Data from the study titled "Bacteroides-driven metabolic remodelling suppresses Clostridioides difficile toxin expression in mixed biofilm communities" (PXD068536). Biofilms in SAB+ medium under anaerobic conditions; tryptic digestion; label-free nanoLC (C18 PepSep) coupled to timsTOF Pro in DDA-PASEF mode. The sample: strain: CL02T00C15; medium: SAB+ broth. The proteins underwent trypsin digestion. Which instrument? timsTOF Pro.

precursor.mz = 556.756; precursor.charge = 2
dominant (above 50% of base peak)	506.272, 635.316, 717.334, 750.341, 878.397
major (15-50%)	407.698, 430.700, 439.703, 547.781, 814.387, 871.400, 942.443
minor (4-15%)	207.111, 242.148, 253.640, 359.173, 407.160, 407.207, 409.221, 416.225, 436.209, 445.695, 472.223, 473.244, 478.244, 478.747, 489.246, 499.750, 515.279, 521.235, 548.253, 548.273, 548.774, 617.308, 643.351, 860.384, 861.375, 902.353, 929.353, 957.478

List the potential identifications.
AYQDEPSFR
Conf.: 99%

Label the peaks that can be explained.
{"207.11": "a2+", "253.64": "y4++", "409.22": "y3+", "430.70": "y7-H2O++", "439.70": "y7++", "489.25": "y4-NH3+", "506.27": "y4+", "521.24": "y8++", "617.31": "y5-H2O+", "635.32": "y5+", "750.34": "y6+", "860.38": "y7-H2O+", "861.38": "y7-NH3+", "878.40": "y7+"}

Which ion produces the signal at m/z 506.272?
The peak at m/z 506.272 is the ion y4+, which here means the last 4 residues (PSFR), charge 1+.

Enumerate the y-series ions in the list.
y3, y4, y5, y6, y7 and y8.

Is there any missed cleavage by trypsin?
Zero.